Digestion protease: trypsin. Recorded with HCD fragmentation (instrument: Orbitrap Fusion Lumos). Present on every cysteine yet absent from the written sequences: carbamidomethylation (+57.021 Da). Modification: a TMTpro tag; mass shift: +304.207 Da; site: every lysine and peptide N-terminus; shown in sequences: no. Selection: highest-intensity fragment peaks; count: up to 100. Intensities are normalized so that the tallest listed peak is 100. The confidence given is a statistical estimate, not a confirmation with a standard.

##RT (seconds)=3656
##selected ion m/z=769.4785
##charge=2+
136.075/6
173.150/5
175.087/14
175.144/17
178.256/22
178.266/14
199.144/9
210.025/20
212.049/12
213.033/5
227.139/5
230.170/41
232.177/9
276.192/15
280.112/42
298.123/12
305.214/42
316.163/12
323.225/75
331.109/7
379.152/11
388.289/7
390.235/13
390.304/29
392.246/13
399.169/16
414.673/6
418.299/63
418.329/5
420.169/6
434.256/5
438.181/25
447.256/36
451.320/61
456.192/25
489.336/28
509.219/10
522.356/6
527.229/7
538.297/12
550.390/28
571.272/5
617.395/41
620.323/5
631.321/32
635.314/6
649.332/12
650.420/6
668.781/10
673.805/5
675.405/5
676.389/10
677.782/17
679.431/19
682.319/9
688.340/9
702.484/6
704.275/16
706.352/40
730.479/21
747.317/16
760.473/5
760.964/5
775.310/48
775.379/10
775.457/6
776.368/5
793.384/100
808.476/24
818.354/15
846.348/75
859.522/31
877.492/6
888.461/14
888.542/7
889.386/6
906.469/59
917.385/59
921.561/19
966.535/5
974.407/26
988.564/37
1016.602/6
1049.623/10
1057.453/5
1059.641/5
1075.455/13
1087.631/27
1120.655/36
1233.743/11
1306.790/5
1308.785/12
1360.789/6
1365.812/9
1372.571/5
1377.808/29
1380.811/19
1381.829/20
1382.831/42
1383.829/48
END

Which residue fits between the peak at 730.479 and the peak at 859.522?
Between the peaks lies a gap of 129.043, matching glutamate (E), for which the residue mass is 129.043.

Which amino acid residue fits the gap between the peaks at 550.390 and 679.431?
The two peaks differ by 129.041; this matches glutamate (E), residue mass 129.043.

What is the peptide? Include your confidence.
IAQLEEVK
How sure: confident, 99%
Close rivals: none found

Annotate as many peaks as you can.
b1 418.299
y1 451.320
tag ion 305.214
b3 617.395
b6 988.564
y7 1120.655
b5 859.522
a1 390.304
y2 550.390
b2 489.336
b7 1087.631
y4 808.476
b4 730.479
y3 679.431
y5 921.561
y6 1049.623
a4 702.484
p-H2O^2 760.473
a7 1059.641
p-NH3^2 760.964

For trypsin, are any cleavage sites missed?
No missed cleavages.

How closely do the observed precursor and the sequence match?
The deviation from the calculated m/z of 769.4759 is +3.4 ppm.

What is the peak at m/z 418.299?
Peak m/z 418.299 -> b1: the first residue (I), charge 1+.

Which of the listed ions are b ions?
b1, b2, b3, b4, b5, b6 and b7.